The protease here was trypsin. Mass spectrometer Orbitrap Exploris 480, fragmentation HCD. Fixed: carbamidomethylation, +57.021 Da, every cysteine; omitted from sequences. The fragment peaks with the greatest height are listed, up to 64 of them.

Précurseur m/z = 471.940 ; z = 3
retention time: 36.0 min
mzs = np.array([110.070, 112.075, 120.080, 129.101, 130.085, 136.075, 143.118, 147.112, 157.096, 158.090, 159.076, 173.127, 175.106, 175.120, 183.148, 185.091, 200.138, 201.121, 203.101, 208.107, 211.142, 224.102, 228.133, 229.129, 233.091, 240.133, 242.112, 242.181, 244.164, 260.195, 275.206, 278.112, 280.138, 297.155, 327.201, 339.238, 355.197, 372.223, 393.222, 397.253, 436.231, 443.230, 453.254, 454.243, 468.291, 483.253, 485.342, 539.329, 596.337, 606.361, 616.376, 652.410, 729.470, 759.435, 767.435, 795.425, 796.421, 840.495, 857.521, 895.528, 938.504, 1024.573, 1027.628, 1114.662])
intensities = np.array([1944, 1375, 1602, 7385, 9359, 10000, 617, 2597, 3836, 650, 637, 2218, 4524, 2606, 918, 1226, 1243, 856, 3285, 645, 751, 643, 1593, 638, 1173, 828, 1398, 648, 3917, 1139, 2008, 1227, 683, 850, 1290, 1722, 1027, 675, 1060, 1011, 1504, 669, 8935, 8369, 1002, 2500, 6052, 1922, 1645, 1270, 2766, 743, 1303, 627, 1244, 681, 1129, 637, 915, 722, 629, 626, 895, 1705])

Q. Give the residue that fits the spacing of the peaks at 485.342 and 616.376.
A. Subtraction gives 131.034, which matches the residue mass of methionine (M) (131.040).

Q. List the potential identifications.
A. TTPSGLQIMPLKK
Certainty: 99%
Could also be: none in contention

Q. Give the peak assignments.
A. y1 +K 147.112, y2 +K 275.206, y4 +PL 485.342, y5 +M 616.376, y6 +I 729.470, y7 +Q 857.521, y9 +GL 1027.628, y10 +S 1114.662, y10^3+ 372.223, y11^2+ +P 606.361, b2 +TT 203.101, y1-H2O 129.101, y1-NH3 130.085, y7-NH3 840.495, b2-H2O 185.091, a2 175.106, int. PSG-H2O 224.102, int. PSG 242.112, int. PLK 339.238, int. PSGL 355.197, int. PSGLQ 483.253, int. PSGLQI 596.337